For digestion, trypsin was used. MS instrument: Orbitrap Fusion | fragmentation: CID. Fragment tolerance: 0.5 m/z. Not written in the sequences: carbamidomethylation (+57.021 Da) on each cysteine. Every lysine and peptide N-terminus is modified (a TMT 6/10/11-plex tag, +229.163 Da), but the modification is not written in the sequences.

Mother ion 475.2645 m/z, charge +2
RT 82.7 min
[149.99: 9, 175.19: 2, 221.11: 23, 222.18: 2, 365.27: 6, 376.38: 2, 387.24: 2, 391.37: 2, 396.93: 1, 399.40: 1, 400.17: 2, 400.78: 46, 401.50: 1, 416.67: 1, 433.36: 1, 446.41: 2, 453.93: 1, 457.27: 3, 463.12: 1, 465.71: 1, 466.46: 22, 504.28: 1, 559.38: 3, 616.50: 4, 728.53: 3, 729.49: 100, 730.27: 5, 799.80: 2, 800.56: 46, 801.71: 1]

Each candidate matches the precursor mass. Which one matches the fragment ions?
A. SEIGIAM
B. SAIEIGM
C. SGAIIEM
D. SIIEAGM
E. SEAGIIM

Answer: A

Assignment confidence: very strong, 99%
Ions assigned: y1 (149.99) | y2 (221.11) | y4 (391.37) | b2 (446.41) | b3 (559.38) | b4 (616.50) | b5 (729.49) | b6 (800.56) | prec-H2O²⁺ (466.46) | b6+i (801.71)